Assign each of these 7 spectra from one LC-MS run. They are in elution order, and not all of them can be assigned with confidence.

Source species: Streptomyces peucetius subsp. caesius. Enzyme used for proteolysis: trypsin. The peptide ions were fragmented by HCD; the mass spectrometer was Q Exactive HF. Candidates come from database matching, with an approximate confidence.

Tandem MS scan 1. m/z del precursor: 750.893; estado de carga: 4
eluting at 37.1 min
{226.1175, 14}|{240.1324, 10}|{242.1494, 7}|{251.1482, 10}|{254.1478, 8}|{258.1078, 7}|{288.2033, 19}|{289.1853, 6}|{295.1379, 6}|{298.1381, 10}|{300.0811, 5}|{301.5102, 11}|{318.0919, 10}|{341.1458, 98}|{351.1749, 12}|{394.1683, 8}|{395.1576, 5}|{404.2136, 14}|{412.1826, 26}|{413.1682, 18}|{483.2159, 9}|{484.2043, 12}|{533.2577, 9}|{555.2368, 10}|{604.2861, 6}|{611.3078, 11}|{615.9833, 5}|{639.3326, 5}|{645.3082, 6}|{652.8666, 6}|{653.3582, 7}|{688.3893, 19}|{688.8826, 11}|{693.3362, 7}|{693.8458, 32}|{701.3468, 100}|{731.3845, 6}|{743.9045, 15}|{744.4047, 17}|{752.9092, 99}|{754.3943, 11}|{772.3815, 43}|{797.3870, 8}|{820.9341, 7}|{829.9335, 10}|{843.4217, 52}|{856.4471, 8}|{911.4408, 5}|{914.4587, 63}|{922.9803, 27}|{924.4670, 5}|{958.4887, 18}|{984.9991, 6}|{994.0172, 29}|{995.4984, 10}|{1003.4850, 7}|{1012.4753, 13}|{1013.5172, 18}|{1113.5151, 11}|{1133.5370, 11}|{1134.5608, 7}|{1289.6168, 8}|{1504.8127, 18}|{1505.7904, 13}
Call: EKLGVGVRPEAPAAEPGADAAVAAAPAEDAAK picked at isotope +1 [high, 90%]
Modifications: none; Calculated monoisotopic mass: 2998.5360 Da
Peak labels:
{226.1175, 14} (int PGA)|{240.1324, 10} (b2-H2O)|{242.1494, 7} (int AAV)|{251.1482, 10} (?)|{254.1478, 8} (?)|{258.1078, 7} (int ADA)|{288.2033, 19} (?)|{289.1853, 6} (y3)|{295.1379, 6} (?)|{298.1381, 10} (int PEA)|{300.0811, 5} (?)|{301.5102, 11} (?)|{318.0919, 10} (?)|{341.1458, 98} (int PGAD)|{351.1749, 12} (y7++)|{394.1683, 8} (?)|{395.1576, 5} (?)|{404.2136, 14} (y4)|{412.1826, 26} (int PGADA)|{413.1682, 18} (int PAED)|{483.2159, 9} (int PGADAA)|{484.2043, 12} (int PAEDA)|{533.2577, 9} (y5)|{555.2368, 10} (int PAEDAA)|{604.2861, 6} (y6)|{611.3078, 11} (?)|{615.9833, 5} (?)|{639.3326, 5} (b20+++)|{645.3082, 6} (?)|{652.8666, 6} (b13++)|{653.3582, 7} (?)|{688.3893, 19} (b14++)|{688.8826, 11} (?)|{693.3362, 7} (?)|{693.8458, 32} (?)|{701.3468, 100} (y7)|{731.3845, 6} (?)|{743.9045, 15} (b15-H2O++)|{744.4047, 17} (b15-NH3++)|{752.9092, 99} (b15++)|{754.3943, 11} (?)|{772.3815, 43} (y8)|{797.3870, 8} (?)|{820.9341, 7} (b17-H2O++)|{829.9335, 10} (b17++)|{843.4217, 52} (y9)|{856.4471, 8} (b18-H2O++)|{911.4408, 5} (?)|{914.4587, 63} (y10)|{922.9803, 27} (b19++)|{924.4670, 5} (?)|{958.4887, 18} (b20++)|{984.9991, 6} (b21-H2O++)|{994.0172, 29} (b21++)|{995.4984, 10} (?)|{1003.4850, 7} (?)|{1012.4753, 13} (?)|{1013.5172, 18} (y11)|{1113.5151, 11} (?)|{1133.5370, 11} (?)|{1134.5608, 7} (?)|{1289.6168, 8} (?)|{1504.8127, 18} (b15)|{1505.7904, 13} (?)

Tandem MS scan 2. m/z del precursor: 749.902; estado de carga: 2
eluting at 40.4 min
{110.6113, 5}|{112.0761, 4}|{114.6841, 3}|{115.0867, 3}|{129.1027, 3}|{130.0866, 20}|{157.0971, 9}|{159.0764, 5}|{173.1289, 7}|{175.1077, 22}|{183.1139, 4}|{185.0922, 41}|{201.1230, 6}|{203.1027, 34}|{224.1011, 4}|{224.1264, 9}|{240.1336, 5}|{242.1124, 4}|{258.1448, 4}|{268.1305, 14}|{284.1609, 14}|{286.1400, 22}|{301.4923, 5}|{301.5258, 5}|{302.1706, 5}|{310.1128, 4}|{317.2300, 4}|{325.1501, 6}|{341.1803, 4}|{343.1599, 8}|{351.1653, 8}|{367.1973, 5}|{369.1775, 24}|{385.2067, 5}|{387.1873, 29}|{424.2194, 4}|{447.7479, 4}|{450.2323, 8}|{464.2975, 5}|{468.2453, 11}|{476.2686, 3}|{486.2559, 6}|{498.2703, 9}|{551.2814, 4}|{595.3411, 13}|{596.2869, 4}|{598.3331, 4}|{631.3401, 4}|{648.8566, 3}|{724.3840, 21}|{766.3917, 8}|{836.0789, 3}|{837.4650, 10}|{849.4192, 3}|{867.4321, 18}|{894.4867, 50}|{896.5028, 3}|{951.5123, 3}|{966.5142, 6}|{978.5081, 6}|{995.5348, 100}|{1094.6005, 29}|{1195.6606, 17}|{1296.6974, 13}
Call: TTTTVTGIEMFR(me)K [high, 90%]
Modifications: methylation on R12; Calculated monoisotopic mass: 1497.7861 Da; Source protein: Elongation factor Tu (tuf, A0ABY6ICY7); Taxon: Streptomyces peucetius
Peak labels:
{110.6113, 5} (?)|{112.0761, 4} (?)|{114.6841, 3} (?)|{115.0867, 3} (?)|{129.1027, 3} (y1-H2O)|{130.0866, 20} (y1-NH3)|{157.0971, 9} (?)|{159.0764, 5} (int TG)|{173.1289, 7} (int TV-CO)|{175.1077, 22} (a2)|{183.1139, 4} (int TV-H2O)|{185.0922, 41} (b2-H2O)|{201.1230, 6} (int TV)|{203.1027, 34} (b2)|{224.1011, 4} (?)|{224.1264, 9} (?)|{240.1336, 5} (int VTG-H2O)|{242.1124, 4} (?)|{258.1448, 4} (int VTG)|{268.1305, 14} (?)|{284.1609, 14} (int TTV-H2O)|{286.1400, 22} (b3-H2O)|{301.4923, 5} (?)|{301.5258, 5} (?)|{302.1706, 5} (int TTV)|{310.1128, 4} (?)|{317.2300, 4} (y2)|{325.1501, 6} (?)|{341.1803, 4} (?)|{343.1599, 8} (?)|{351.1653, 8} (?)|{367.1973, 5} (?)|{369.1775, 24} (?)|{385.2067, 5} (?)|{387.1873, 29} (b4-H2O)|{424.2194, 4} (?)|{447.7479, 4} (y7++)|{450.2323, 8} (?)|{464.2975, 5} (y3)|{468.2453, 11} (?)|{476.2686, 3} (?)|{486.2559, 6} (b5-H2O)|{498.2703, 9} (y8++)|{551.2814, 4} (?)|{595.3411, 13} (y4)|{596.2869, 4} (?)|{598.3331, 4} (y10++)|{631.3401, 4} (?)|{648.8566, 3} (y11++)|{724.3840, 21} (y5)|{766.3917, 8} (?)|{836.0789, 3} (?)|{837.4650, 10} (y6)|{849.4192, 3} (?)|{867.4321, 18} (?)|{894.4867, 50} (y7)|{896.5028, 3} (?)|{951.5123, 3} (?)|{966.5142, 6} (?)|{978.5081, 6} (y8-NH3)|{995.5348, 100} (y8)|{1094.6005, 29} (y9)|{1195.6606, 17} (y10)|{1296.6974, 13} (y11)

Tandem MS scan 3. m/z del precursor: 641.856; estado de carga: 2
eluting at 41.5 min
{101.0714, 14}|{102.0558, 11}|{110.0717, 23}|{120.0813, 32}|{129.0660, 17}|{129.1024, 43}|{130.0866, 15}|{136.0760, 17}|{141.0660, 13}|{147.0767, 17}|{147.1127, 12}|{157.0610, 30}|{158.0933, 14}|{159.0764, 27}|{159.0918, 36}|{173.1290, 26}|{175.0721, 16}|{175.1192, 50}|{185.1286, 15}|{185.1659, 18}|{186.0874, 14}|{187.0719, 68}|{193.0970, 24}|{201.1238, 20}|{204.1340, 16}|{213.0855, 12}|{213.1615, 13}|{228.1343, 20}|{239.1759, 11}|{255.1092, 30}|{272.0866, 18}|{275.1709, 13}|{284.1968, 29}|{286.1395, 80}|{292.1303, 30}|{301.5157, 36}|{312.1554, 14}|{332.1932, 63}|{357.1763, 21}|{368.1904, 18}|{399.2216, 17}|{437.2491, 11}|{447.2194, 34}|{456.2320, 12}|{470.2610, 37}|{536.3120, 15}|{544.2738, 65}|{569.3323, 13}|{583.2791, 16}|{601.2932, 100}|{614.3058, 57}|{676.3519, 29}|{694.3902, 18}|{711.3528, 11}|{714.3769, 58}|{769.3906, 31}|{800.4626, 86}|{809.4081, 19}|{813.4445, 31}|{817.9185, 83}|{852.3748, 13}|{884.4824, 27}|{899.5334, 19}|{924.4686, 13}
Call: GEVLAVIGPN(deam)GAGK [very high, 99%]
Modifications: deamidation on N10; Calculated monoisotopic mass: 1281.6929 Da; Source protein: ATP-binding cassette domain-containing protein (OGH68_08660, A0ABY6I3I9); Taxon: Streptomyces peucetius
Peak labels:
{101.0714, 14} (?)|{102.0558, 11} (immonium E)|{110.0717, 23} (?)|{120.0813, 32} (?)|{129.0660, 17} (?)|{129.1024, 43} (y1-H2O)|{130.0866, 15} (y1-NH3)|{136.0760, 17} (?)|{141.0660, 13} (?)|{147.0767, 17} (?)|{147.1127, 12} (y1)|{157.0610, 30} (?)|{158.0933, 14} (?)|{159.0764, 27} (a2)|{159.0918, 36} (?)|{173.1290, 26} (?)|{175.0721, 16} (?)|{175.1192, 50} (?)|{185.1286, 15} (?)|{185.1659, 18} (?)|{186.0874, 14} (int GAG)|{187.0719, 68} (b2)|{193.0970, 24} (?)|{201.1238, 20} (?)|{204.1340, 16} (y2)|{213.0855, 12} (?)|{213.1615, 13} (?)|{228.1343, 20} (?)|{239.1759, 11} (?)|{255.1092, 30} (?)|{272.0866, 18} (?)|{275.1709, 13} (y3)|{284.1968, 29} (int VLA)|{286.1395, 80} (b3)|{292.1303, 30} (?)|{301.5157, 36} (?)|{312.1554, 14} (?)|{332.1932, 63} (y4)|{357.1763, 21} (?)|{368.1904, 18} (?)|{399.2216, 17} (b4)|{437.2491, 11} (?)|{447.2194, 34} (y5)|{456.2320, 12} (?)|{470.2610, 37} (b5)|{536.3120, 15} (?)|{544.2738, 65} (y6)|{569.3323, 13} (b6)|{583.2791, 16} (?)|{601.2932, 100} (y7)|{614.3058, 57} (?)|{676.3519, 29} (?)|{694.3902, 18} (?)|{711.3528, 11} (?)|{714.3769, 58} (y8)|{769.3906, 31} (?)|{800.4626, 86} (?)|{809.4081, 19} (?)|{813.4445, 31} (y9)|{817.9185, 83} (?)|{852.3748, 13} (?)|{884.4824, 27} (y10)|{899.5334, 19} (?)|{924.4686, 13} (?)

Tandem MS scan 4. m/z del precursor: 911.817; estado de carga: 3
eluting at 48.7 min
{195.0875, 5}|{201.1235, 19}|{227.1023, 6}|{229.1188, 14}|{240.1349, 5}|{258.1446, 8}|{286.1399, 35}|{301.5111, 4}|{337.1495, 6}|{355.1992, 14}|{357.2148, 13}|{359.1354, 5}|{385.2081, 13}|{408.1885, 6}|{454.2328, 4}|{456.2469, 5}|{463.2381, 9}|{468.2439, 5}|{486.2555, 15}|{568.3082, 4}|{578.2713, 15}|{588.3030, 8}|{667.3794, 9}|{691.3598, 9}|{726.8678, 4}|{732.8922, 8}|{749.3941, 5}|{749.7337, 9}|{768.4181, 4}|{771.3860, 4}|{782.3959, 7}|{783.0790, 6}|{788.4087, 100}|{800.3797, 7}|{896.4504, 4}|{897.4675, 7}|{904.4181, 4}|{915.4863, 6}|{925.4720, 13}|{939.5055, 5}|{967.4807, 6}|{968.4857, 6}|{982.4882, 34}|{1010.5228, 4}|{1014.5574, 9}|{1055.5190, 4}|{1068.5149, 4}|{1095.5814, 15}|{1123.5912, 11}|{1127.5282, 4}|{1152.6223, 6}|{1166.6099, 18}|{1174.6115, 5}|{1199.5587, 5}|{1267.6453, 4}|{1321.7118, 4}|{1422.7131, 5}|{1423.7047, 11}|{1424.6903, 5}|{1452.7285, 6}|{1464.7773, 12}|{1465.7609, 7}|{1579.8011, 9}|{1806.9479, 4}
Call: DLGVTPEKVNVN(deam)GGAIALGHPIGMSGAR picked at isotope +2 [high, 90%]
Modifications: deamidation on N12; Calculated monoisotopic mass: 2730.4123 Da; Source protein: Probable acetyl-CoA acetyltransferase (OGH68_25190, A0ABY6IBR1); Taxon: Streptomyces peucetius
Peak labels:
{195.0875, 5} (int GH)|{201.1235, 19} (a2)|{227.1023, 6} (int PE)|{229.1188, 14} (b2)|{240.1349, 5} (?)|{258.1446, 8} (a3)|{286.1399, 35} (b3)|{301.5111, 4} (?)|{337.1495, 6} (?)|{355.1992, 14} (int PEK)|{357.2148, 13} (a4)|{359.1354, 5} (?)|{385.2081, 13} (b4)|{408.1885, 6} (?)|{454.2328, 4} (y9-H2O++)|{456.2469, 5} (int TPEK)|{463.2381, 9} (y9++)|{468.2439, 5} (b5-H2O)|{486.2555, 15} (b5)|{568.3082, 4} (b11-NH3++)|{578.2713, 15} (y6)|{588.3030, 8} (?)|{667.3794, 9} (int PEKVNV)|{691.3598, 9} (y7)|{726.8678, 4} (b15++)|{732.8922, 8} (y16++)|{749.3941, 5} (?)|{749.7337, 9} (?)|{768.4181, 4} (?)|{771.3860, 4} (y8-NH3)|{782.3959, 7} (?)|{783.0790, 6} (?)|{788.4087, 100} (y8)|{800.3797, 7} (?)|{896.4504, 4} (?)|{897.4675, 7} (?)|{904.4181, 4} (?)|{915.4863, 6} (?)|{925.4720, 13} (y9)|{939.5055, 5} (b9)|{967.4807, 6} (?)|{968.4857, 6} (?)|{982.4882, 34} (y10)|{1010.5228, 4} (?)|{1014.5574, 9} (?)|{1055.5190, 4} (?)|{1068.5149, 4} (?)|{1095.5814, 15} (y11)|{1123.5912, 11} (y23++)|{1127.5282, 4} (?)|{1152.6223, 6} (b11)|{1166.6099, 18} (y12)|{1174.6115, 5} (?)|{1199.5587, 5} (?)|{1267.6453, 4} (b12)|{1321.7118, 4} (?)|{1422.7131, 5} (?)|{1423.7047, 11} (?)|{1424.6903, 5} (?)|{1452.7285, 6} (b15)|{1464.7773, 12} (y16)|{1465.7609, 7} (?)|{1579.8011, 9} (y17)|{1806.9479, 4} (b19)

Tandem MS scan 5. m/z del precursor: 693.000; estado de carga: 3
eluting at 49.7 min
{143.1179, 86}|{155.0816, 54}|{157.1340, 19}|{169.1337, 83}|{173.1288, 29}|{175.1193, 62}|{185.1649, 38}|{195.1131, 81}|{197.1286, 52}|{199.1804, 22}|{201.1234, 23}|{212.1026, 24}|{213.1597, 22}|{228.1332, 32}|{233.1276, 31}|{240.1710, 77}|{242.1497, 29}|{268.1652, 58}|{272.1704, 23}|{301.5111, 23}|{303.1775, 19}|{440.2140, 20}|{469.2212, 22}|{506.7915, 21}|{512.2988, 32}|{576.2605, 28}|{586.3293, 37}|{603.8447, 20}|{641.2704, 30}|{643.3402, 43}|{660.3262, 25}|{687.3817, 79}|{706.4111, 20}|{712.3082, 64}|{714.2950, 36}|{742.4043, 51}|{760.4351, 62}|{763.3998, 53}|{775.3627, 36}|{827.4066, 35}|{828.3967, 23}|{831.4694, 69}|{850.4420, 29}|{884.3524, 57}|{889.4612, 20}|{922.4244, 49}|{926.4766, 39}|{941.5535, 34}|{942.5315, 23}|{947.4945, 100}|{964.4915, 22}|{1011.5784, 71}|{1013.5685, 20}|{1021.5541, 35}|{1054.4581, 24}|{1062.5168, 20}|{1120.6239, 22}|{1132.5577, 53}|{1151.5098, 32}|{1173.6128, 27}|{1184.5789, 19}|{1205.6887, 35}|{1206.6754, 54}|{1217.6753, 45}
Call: LNEHGYIVPGLGDAGDRMY [high, 90%]
Modifications: none; Calculated monoisotopic mass: 2075.9735 Da; Source protein: Uracil phosphoribosyltransferase (upp, A0ABY6IB11); Taxon: Streptomyces peucetius; Cleavage: one end was not made by the enzyme
Peak labels:
{143.1179, 86} (?)|{155.0816, 54} (?)|{157.1340, 19} (?)|{169.1337, 83} (?)|{173.1288, 29} (?)|{175.1193, 62} (?)|{185.1649, 38} (?)|{195.1131, 81} (?)|{197.1286, 52} (?)|{199.1804, 22} (?)|{201.1234, 23} (?)|{212.1026, 24} (?)|{213.1597, 22} (?)|{228.1332, 32} (b2)|{233.1276, 31} (?)|{240.1710, 77} (?)|{242.1497, 29} (?)|{268.1652, 58} (?)|{272.1704, 23} (?)|{301.5111, 23} (?)|{303.1775, 19} (?)|{440.2140, 20} (?)|{469.2212, 22} (y3)|{506.7915, 21} (?)|{512.2988, 32} (?)|{576.2605, 28} (y11++)|{586.3293, 37} (?)|{603.8447, 20} (?)|{641.2704, 30} (y5)|{643.3402, 43} (?)|{660.3262, 25} (?)|{687.3817, 79} (?)|{706.4111, 20} (?)|{712.3082, 64} (y6)|{714.2950, 36} (?)|{742.4043, 51} (?)|{760.4351, 62} (?)|{763.3998, 53} (?)|{775.3627, 36} (?)|{827.4066, 35} (b7)|{828.3967, 23} (?)|{831.4694, 69} (?)|{850.4420, 29} (?)|{884.3524, 57} (y8)|{889.4612, 20} (?)|{922.4244, 49} (?)|{926.4766, 39} (b8)|{941.5535, 34} (?)|{942.5315, 23} (?)|{947.4945, 100} (?)|{964.4915, 22} (?)|{1011.5784, 71} (?)|{1013.5685, 20} (?)|{1021.5541, 35} (?)|{1054.4581, 24} (y10)|{1062.5168, 20} (?)|{1120.6239, 22} (?)|{1132.5577, 53} (?)|{1151.5098, 32} (y11)|{1173.6128, 27} (?)|{1184.5789, 19} (?)|{1205.6887, 35} (?)|{1206.6754, 54} (?)|{1217.6753, 45} (?)

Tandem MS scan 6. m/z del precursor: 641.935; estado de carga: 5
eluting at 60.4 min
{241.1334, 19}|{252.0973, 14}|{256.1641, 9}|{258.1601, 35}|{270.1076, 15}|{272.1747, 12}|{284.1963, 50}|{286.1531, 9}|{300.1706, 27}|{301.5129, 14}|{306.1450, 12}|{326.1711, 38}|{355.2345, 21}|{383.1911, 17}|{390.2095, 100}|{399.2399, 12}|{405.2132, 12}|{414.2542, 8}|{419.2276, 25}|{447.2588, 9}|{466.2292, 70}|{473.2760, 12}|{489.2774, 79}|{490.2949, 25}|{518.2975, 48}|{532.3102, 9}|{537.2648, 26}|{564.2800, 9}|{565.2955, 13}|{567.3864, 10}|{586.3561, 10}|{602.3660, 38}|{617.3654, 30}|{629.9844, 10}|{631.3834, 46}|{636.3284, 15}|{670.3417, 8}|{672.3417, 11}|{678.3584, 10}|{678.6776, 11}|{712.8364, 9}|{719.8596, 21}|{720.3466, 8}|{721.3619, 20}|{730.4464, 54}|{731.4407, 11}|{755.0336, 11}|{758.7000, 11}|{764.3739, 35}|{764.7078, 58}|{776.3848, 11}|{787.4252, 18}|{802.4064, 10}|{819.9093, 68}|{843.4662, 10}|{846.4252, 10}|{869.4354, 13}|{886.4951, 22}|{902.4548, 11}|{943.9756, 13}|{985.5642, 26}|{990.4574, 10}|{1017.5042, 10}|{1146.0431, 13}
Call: RFGVQSEEGIHVVHDLTQEELAQLVGASR picked at isotope +1 [low, 55%]
Peak labels:
{241.1334, 19} (?)|{252.0973, 14} (?)|{256.1641, 9} (?)|{258.1601, 35} (?)|{270.1076, 15} (?)|{272.1747, 12} (?)|{284.1963, 50} (?)|{286.1531, 9} (b5-NH3++)|{300.1706, 27} (?)|{301.5129, 14} (?)|{306.1450, 12} (?)|{326.1711, 38} (?)|{355.2345, 21} (?)|{383.1911, 17} (?)|{390.2095, 100} (y4)|{399.2399, 12} (?)|{405.2132, 12} (?)|{414.2542, 8} (?)|{419.2276, 25} (?)|{447.2588, 9} (?)|{466.2292, 70} (?)|{473.2760, 12} (?)|{489.2774, 79} (y5)|{490.2949, 25} (?)|{518.2975, 48} (?)|{532.3102, 9} (?)|{537.2648, 26} (?)|{564.2800, 9} (b15+++)|{565.2955, 13} (?)|{567.3864, 10} (?)|{586.3561, 10} (?)|{602.3660, 38} (y6)|{617.3654, 30} (?)|{629.9844, 10} (?)|{631.3834, 46} (?)|{636.3284, 15} (?)|{670.3417, 8} (b12++)|{672.3417, 11} (?)|{678.3584, 10} (?)|{678.6776, 11} (?)|{712.8364, 9} (?)|{719.8596, 21} (?)|{720.3466, 8} (?)|{721.3619, 20} (b19+++)|{730.4464, 54} (?)|{731.4407, 11} (?)|{755.0336, 11} (?)|{758.7000, 11} (?)|{764.3739, 35} (b20+++)|{764.7078, 58} (b20+++ 13C)|{776.3848, 11} (?)|{787.4252, 18} (?)|{802.4064, 10} (?)|{819.9093, 68} (?)|{843.4662, 10} (?)|{846.4252, 10} (?)|{869.4354, 13} (?)|{886.4951, 22} (?)|{902.4548, 11} (b16++)|{943.9756, 13} (b17-H2O++)|{985.5642, 26} (?)|{990.4574, 10} (b9)|{1017.5042, 10} (?)|{1146.0431, 13} (b20++)

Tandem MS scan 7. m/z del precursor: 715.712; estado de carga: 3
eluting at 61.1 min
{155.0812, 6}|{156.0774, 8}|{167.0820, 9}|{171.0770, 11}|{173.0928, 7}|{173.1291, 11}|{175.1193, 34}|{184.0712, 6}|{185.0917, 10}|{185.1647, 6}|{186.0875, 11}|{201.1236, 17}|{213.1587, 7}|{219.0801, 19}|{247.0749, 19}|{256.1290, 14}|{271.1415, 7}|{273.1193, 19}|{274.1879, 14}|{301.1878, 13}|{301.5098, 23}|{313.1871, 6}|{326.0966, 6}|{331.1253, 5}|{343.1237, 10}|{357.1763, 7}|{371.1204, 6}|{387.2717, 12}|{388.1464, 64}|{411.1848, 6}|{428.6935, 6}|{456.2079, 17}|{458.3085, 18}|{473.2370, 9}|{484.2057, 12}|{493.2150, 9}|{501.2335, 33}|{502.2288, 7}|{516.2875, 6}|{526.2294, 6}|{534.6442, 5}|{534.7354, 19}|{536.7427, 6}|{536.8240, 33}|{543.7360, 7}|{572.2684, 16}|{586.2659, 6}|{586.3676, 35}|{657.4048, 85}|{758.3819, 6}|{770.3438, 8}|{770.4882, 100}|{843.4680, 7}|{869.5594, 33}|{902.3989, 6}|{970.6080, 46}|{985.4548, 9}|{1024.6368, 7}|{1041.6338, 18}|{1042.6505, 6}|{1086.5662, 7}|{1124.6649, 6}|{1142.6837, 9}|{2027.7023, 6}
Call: (cam)-TNDIAGDGTTTATVLAQALVR [moderate, 70%]
Peak labels:
{155.0812, 6} (int TA-H2O)|{156.0774, 8} (?)|{167.0820, 9} (?)|{171.0770, 11} (?)|{173.0928, 7} (int TA)|{173.1291, 11} (int TV-CO)|{175.1193, 34} (y1)|{184.0712, 6} (?)|{185.0917, 10} (?)|{185.1647, 6} (int VL-CO)|{186.0875, 11} (?)|{201.1236, 17} (int TV)|{213.1587, 7} (int VL)|{219.0801, 19} (?)|{247.0749, 19} (?)|{256.1290, 14} (?)|{271.1415, 7} (int AQA)|{273.1193, 19} (b2)|{274.1879, 14} (y2)|{301.1878, 13} (?)|{301.5098, 23} (?)|{313.1871, 6} (int LAQ)|{326.0966, 6} (?)|{331.1253, 5} (int GDGT)|{343.1237, 10} (?)|{357.1763, 7} (int DIAG)|{371.1204, 6} (b3-NH3)|{387.2717, 12} (y3)|{388.1464, 64} (b3)|{411.1848, 6} (?)|{428.6935, 6} (?)|{456.2079, 17} (?)|{458.3085, 18} (y4)|{473.2370, 9} (a4)|{484.2057, 12} (b4-NH3)|{493.2150, 9} (?)|{501.2335, 33} (b4)|{502.2288, 7} (?)|{516.2875, 6} (?)|{526.2294, 6} (?)|{534.6442, 5} (?)|{534.7354, 19} (?)|{536.7427, 6} (?)|{536.8240, 33} (?)|{543.7360, 7} (?)|{572.2684, 16} (b5)|{586.2659, 6} (?)|{586.3676, 35} (y5)|{657.4048, 85} (y6)|{758.3819, 6} (?)|{770.3438, 8} (?)|{770.4882, 100} (y7)|{843.4680, 7} (?)|{869.5594, 33} (y8)|{902.3989, 6} (?)|{970.6080, 46} (y9)|{985.4548, 9} (?)|{1024.6368, 7} (?)|{1041.6338, 18} (y10)|{1042.6505, 6} (?)|{1086.5662, 7} (?)|{1124.6649, 6} (?)|{1142.6837, 9} (y11)|{2027.7023, 6} (?)